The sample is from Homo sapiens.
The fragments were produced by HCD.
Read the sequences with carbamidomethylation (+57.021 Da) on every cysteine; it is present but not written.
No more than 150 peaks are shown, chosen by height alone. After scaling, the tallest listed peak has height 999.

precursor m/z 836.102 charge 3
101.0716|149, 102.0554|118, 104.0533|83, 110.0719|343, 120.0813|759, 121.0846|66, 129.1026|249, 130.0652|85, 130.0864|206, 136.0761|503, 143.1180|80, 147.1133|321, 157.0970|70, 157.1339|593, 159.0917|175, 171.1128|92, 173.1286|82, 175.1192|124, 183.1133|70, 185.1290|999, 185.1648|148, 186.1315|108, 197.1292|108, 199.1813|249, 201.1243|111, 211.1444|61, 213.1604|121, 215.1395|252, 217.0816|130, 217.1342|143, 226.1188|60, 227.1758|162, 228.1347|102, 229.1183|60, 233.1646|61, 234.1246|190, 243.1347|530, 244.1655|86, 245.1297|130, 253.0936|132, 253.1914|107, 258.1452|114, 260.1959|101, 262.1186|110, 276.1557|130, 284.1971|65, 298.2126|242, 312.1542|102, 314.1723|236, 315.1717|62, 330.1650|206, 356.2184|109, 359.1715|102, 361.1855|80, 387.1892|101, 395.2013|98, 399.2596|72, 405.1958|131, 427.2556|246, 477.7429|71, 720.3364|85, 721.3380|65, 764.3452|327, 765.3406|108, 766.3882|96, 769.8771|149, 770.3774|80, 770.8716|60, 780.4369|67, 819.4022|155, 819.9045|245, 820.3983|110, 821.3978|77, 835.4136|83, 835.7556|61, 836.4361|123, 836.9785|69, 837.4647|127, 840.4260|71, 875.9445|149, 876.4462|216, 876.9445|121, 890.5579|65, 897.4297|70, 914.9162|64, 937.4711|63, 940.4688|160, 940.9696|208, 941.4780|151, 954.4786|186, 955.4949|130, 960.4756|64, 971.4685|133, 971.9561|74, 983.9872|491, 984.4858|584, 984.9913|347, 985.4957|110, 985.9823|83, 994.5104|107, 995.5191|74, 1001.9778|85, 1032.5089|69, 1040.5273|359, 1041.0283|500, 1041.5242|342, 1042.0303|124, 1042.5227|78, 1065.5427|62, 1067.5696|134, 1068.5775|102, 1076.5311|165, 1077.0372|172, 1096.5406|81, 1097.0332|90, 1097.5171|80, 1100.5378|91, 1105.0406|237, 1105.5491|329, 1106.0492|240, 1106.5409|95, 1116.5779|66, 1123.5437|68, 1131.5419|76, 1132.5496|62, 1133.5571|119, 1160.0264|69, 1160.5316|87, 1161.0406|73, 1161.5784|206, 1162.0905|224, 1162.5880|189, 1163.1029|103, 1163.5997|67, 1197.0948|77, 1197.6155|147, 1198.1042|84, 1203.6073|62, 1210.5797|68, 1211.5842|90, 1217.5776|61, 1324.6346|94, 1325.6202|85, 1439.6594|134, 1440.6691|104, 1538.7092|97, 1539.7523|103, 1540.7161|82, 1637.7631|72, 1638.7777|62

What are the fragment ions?
imm. E	102.0554
imm. F	120.0813
imm. F M+1	121.0846
y1-18	129.1026
y1-17	130.0864
imm. Y	136.0761
y1	147.1133
a2	157.1339
internal LS-28	173.1286
internal LS-18	183.1133
b2	185.1290
internal LV-28	185.1648
b2 M+1	186.1315
internal PV	197.1292
internal LS	201.1243
internal LV	213.1604
internal LE-28	215.1395
internal SE	217.0816
internal PF-28	217.1342
internal LE	243.1347
internal PF	245.1297
y2-18	258.1452
y2	276.1557
b3	298.2126
internal ELS-18	312.1542
internal ALE	314.1723
internal ELS	330.1650
internal LEL	356.2184
y3-18	387.1892
a4	399.2596
y3	405.1958
b4	427.2556
y11^2	720.3364
y6	764.3452
y12^2	769.8771
y12^2 M+1	770.3774
y13^2	819.4022
y13^2 M+1	819.9045
y14^2	875.9445
y14^2 M+1	876.4462
y14^2 M+2	876.9445
y15^2	940.4688
y15^2 M+1	940.9696
y15^2 M+2	941.4780
y8	960.4756
y16^2	983.9872
y16^2 M+1	984.4858
y16^2 M+2	984.9913
y16^2 M+3	985.4957
y17^2	1040.5273
y17^2 M+1	1041.0283
y17^2 M+2	1041.5242
y17^2 M+3	1042.0303
y18^2	1105.0406
y18^2 M+1	1105.5491
y18^2 M+2	1106.0492
y9	1116.5779
y19^2	1161.5784
y20^2	1197.0948
y11	1439.6594
y11 M+1	1440.6691

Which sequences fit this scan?
IALELSELVVYCRPVPFDEEK (99%)

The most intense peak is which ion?
m/z 185.1290 is identified as b2, representing the first 2 residues (IA), charge 1+.